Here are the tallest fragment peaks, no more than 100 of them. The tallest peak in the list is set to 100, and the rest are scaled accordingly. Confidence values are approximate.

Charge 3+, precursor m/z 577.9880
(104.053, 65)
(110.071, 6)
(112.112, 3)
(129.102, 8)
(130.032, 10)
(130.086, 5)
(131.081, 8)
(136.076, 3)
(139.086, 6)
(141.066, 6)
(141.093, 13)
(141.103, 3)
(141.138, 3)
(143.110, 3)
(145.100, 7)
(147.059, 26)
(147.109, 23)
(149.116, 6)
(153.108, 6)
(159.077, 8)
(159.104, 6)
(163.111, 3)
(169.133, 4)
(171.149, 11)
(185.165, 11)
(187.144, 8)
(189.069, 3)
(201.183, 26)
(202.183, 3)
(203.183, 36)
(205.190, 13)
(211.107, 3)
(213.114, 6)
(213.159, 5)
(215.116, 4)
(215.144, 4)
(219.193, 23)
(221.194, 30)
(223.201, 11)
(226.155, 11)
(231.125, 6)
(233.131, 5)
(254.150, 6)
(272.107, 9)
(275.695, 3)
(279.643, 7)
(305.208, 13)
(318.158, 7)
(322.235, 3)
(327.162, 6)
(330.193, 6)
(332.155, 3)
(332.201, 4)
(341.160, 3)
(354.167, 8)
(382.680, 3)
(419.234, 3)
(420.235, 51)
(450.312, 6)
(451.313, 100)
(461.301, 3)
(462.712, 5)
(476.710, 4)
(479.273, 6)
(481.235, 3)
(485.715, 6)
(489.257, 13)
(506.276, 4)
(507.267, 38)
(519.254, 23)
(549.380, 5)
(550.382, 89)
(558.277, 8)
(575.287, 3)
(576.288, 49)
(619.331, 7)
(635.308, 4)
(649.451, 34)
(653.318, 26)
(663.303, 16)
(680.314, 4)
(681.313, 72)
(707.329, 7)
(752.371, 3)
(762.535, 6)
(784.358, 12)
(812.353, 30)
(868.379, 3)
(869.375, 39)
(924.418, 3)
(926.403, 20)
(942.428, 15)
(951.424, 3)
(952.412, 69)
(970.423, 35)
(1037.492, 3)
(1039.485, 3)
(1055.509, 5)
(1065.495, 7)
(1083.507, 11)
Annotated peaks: 451.313 -> y1 +K[+304.2054]; 550.382 -> y2 +V; 275.695 -> y2 2+; 649.451 -> y3 +V; 762.535 -> y4 +L; 420.235 -> b1 +[+304.2054]-D; 507.267 -> b2 +S; 681.313 -> b3 +C[+71.0371]; 812.353 -> b4 +M; 869.375 -> b5 +G; 970.423 -> b6 +T; 1083.507 -> b7 +L; 489.257 -> b2-H2O; 663.303 -> b3-H2O; 952.412 -> b6-H2O; 1065.495 -> b7-H2O; 479.273 -> a2; 653.318 -> a3; 784.358 -> a4; 942.428 -> a6; 1055.509 -> a7; 131.081 -> int GT-CO; 141.066 -> int GT-H2O; 159.077 -> int GT; 185.165 -> int LV-CO; 189.069 -> int MG; 213.159 -> int LV; 104.053 -> immonium M
Candidate peptides: {"[+304.2054]-DSC[+71.0371]MGTLVVK[+304.2054]": 0.90}
Mods: an iTRAQ 8-plex tag on the N-terminus, propionamide on C3 and an iTRAQ 8-plex tag on K10; Molecular formula: C60[13C]14H130N18[15N]2O22S2; Monoisotopic mass: 1730.9520 Da

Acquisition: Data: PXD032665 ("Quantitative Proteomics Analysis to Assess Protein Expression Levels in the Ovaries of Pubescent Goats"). Species: Capra hircus. Peptides were generated by digestion with trypsin. The measurements were made on Q Exactive HF.